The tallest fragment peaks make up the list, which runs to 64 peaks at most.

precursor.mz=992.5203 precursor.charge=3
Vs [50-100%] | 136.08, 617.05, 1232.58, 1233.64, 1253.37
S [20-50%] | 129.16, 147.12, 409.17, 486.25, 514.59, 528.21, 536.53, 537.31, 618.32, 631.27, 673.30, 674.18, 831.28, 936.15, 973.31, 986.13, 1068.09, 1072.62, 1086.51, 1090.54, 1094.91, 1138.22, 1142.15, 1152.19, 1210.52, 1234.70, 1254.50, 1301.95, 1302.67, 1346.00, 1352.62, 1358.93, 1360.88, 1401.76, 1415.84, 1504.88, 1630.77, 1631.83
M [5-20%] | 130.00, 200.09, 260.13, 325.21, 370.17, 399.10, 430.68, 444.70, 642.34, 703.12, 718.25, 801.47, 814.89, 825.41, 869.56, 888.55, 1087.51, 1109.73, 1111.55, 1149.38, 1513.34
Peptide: RFQAQSLGTTYVYDIPEMFRQALIK
Confidence in the match: 99%
Theoretical neutral mass: 2974.5375 Da | Error: +0.5 ppm | Share of listed intensity explained: 40% | Bond coverage: 12 of 24 | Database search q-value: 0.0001 | Measured neutral mass: 2974.539 Da
Peaks accounted for: 136.08 = Imm-Y, 147.12 = y1, 260.13 = y2, 444.70 = b8^2, 486.25 = b4-17, 617.05 = y10^2, 631.27 = b5, 673.30 = y11^2, 718.25 = b6, 825.41 = y21^3, 831.28 = b7, 888.55 = b8, 1090.54 = b10, 1232.58 = y10, 1233.64 = y10 13C, 1301.95 = b22^2, 1352.62 = b12, 1358.93 = b23^2, 1630.77 = b14, 1631.83 = b14 13C

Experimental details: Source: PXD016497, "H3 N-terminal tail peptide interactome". Taxonomy: Xenopus laevis. Sample details: material: egg extract; extract: biotinylated H3.3 N-terminal tail peptide pull-down, streptavidin beads. Digested with trypsin. MS/MS on Orbitrap Fusion, fragmentation by HCD. MS2 resolution: low (0.5 m/z tolerance).